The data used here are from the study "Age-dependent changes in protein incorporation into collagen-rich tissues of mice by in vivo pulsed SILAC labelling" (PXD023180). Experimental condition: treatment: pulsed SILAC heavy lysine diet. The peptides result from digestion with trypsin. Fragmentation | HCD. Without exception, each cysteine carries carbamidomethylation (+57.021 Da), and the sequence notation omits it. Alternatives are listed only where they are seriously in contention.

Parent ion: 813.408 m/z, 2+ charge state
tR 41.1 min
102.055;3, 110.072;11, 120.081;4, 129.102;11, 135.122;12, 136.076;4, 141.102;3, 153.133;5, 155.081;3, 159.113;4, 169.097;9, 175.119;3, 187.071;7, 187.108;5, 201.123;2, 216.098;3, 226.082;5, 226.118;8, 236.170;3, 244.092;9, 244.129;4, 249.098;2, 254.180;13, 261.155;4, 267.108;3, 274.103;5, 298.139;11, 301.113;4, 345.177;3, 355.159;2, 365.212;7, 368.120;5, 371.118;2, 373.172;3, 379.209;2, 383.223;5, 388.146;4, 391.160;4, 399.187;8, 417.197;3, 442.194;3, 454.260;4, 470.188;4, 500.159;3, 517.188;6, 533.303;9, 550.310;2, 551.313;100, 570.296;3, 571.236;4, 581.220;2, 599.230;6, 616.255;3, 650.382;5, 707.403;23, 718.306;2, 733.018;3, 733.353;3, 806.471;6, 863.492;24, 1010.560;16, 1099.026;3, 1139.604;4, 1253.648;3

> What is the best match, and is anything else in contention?
VSGENEFGVGVPAETK(+6) (prob. 99%)

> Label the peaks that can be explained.
102.055	Imm-E
120.081	Imm-F
135.122	y1-H2O
153.133	y1
159.113	a2
169.097	b2-H2O
187.071	int GE
187.108	b2
216.098	int EN-CO
226.082	int EN-H2O
226.118	b3-H2O
236.170	y2-H2O
244.092	int EN
244.129	b3
254.180	y2
274.103	int SGE
298.139	int PAE
301.113	int GEN
345.177	a4
355.159	b4-H2O
365.212	y3-H2O
373.172	b4
383.223	y3
388.146	int SGEN
391.160	int NEF
399.187	int PAET
454.260	y4
470.188	b5-NH3
533.303	y5-H2O
551.313	y5
599.230	b6-NH3
616.255	b6
650.382	y6
707.403	y7
806.471	y8
863.492	y9
1010.560	y10
1139.604	y11
1253.648	y12

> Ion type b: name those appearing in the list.
b2, b3, b4 and b6.